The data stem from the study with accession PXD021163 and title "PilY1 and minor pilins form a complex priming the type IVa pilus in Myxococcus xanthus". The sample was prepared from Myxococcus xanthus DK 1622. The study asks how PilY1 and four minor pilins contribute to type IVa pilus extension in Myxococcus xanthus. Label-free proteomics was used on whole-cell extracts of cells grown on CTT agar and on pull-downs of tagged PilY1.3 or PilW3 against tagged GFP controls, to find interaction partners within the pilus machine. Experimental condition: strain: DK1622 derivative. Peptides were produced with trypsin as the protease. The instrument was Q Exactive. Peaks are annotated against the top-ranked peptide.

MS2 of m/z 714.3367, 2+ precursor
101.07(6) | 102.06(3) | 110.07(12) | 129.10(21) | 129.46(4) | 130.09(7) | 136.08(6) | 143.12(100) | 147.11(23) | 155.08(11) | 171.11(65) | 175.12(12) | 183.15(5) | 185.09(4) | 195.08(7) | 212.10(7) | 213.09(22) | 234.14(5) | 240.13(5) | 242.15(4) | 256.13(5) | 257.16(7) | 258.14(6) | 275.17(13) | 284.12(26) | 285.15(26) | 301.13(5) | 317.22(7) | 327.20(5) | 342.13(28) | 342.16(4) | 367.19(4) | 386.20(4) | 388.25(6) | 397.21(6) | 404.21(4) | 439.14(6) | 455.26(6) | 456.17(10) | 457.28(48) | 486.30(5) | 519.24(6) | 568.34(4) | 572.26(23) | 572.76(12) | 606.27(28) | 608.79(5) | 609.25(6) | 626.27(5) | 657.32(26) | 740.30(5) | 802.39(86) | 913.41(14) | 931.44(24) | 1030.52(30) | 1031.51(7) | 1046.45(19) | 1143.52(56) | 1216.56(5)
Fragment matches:
* 147.11 = y(1) +K
* 275.17 = y(2) +Q
* 404.21 = y(3) +E
* 519.24 = y(4) +D
* 606.27 = y(5) +S
* 802.39 = y(7) +PV
* 931.44 = y(8) +E
* 1143.52 = y(10) +PD
* 572.26 = y(10)++
* 171.11 = b(2) +GI
* 285.15 = b(3) +N
* 626.27 = b(6) +PDE
* 129.10 = y(1)-H2O
* 130.09 = y(1)-NH3
* 258.14 = y(2)-NH3
* 386.20 = y(3)-H2O
* 609.25 = b(6)-NH3
* 143.12 = a(2)
* 257.16 = a(3)
* 185.09 = int PD-CO
* 212.10 = int NP
* 213.09 = int PD
* 342.13 = int PDE
* 456.17 = int NPDE
* 101.07 = immonium Q
* 102.06 = immonium E
Peptide: GINPDEPVSDEQK
P(correct): 99%
Elemental formula: C59H94N16O25 | Precursor mass error: +0.9 ppm | Share of listed intensity explained: 64% | Bond coverage: 9 of 12 | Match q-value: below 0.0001 | From protein: Glycerol-3-phosphate acyltransferase (MXAN_3288, Q1D786) | Residues: 525-537 | Protein's organism: Myxococcus xanthus | Precursor neutral mass: 1426.659 Da